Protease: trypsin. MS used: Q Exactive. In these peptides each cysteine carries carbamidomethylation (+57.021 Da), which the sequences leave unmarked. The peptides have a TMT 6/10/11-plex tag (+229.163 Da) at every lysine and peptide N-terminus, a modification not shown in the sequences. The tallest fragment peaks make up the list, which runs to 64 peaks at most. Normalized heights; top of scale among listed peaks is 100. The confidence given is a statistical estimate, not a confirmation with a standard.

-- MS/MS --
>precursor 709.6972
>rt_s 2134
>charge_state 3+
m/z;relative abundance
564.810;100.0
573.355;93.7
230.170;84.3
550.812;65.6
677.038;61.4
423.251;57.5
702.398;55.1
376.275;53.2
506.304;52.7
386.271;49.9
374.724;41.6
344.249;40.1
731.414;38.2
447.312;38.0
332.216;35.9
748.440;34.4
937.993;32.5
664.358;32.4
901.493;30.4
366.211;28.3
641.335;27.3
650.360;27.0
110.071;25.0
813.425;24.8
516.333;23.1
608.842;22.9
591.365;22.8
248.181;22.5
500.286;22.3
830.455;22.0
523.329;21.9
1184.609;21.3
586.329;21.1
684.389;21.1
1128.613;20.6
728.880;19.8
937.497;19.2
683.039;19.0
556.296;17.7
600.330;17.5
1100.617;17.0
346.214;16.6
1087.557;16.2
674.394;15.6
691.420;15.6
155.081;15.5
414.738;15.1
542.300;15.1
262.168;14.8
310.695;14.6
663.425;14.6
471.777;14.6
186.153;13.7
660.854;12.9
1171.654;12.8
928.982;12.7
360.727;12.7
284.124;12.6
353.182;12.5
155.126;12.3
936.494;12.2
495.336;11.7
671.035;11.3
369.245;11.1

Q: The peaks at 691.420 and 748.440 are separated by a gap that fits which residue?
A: The match is glycine (G): gap 57.020, residue mass 57.021.

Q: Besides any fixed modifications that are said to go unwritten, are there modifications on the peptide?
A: Yes, specifically phosphorylation on S14.

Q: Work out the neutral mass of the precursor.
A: (m/z − 1.00728) × 3 = 2126.070 Da.

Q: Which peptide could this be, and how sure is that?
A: RHPAGPPGEAQEGS[Phospho]AK
Estimated confidence: 99%
Alternative assignments: none close

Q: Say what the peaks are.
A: 564.810 [b9 2+] | 573.355 [y4-H3PO4] | 230.170 [whole tag] | 677.038 [precursor-H3PO4 3+] | 423.251 [b6 2+] | 702.398 [y5-H3PO4] | 376.275 [y1] | 506.304 [b2-NH3] | 386.271 [b1] | 374.724 [b5 2+] | 731.414 [b5-NH3] | 447.312 [y2] | 748.440 [b5] | 664.358 [b11 2+] | 901.493 [y7-H3PO4] | 366.211 [b5-NH3 2+] | 641.335 [y11-H3PO4 2+] | 110.071 [imm. H] | 516.333 [y3-H3PO4] | 500.286 [b8 2+] | 830.455 [y6-H3PO4] | 523.329 [b2] | 1184.609 [y10-H3PO4] | 1128.613 [b9] | 728.880 [b12 2+] | 556.296 [b9-NH3 2+] | 600.330 [b10 2+] | 1100.617 [a9] | 346.214 [b4 2+] | 1087.557 [y9-H3PO4] | 674.394 [b4-NH3] | 691.420 [b4] | 155.081 [internal GP] | 414.738 [b6-NH3 2+] | 262.168 [b2 2+] | 310.695 [b3 2+] | 663.425 [a4] | 471.777 [b7 2+] | 284.124 [internal PGE] | 495.336 [a2]

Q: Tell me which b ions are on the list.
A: b1, b2, b3, b4, b5, b6, b7, b8, b9, b10, b11 and b12.